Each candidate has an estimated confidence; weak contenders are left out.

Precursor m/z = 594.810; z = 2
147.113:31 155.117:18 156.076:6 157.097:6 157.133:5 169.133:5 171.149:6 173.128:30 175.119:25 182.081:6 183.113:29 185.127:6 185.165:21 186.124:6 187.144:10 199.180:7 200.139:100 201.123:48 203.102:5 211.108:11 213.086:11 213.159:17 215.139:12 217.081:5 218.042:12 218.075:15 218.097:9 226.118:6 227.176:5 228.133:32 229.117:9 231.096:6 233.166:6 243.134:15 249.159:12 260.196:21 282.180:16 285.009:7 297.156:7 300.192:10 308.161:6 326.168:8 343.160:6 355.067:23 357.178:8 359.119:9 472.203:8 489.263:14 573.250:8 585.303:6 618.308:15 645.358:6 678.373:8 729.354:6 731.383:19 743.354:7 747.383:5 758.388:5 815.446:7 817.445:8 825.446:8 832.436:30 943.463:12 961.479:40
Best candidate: NLETLENDIK
Conf.: 99%
Theoretical neutral mass: 1187.6034 Da | Cleavages seen: 7 of 9 | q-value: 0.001 | Organism: Homo sapiens | Specificity: one end was not made by the enzyme | Residues the ladder does not order: N1-L2, N7-D8
Peak annotations:
a2	200.139
y8	961.479
b2	228.133
y1	147.113
y7	832.436
y2	260.196
y6	731.383
y5	618.308
y4	489.263
y8-18	943.463
b2-17	211.108
internal END	359.119
internal LEND	472.203
b3	357.178
internal NDI	343.160

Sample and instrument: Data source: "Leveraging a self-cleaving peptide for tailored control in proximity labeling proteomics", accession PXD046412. Organism of origin: Homo sapiens. The study tests a T2A self-cleaving peptide and a non-cleavable mutant as matched controls for TurboID proximity labeling, so that the protein of interest is present in both experimental and control setups. It is applied to find interactors of the glucocorticoid receptor and the SARS-CoV-2 nucleocapsid and NSP7 proteins in doxycycline-inducible human cells. Conditions of this sample: material: cells; extract: streptavidin pull-down of biotinylated proteins. The peptides come from proteins digested with trypsin. Spectra were acquired on Q Exactive HF. The software merged each recognised isotope cluster into one peak at charge 1.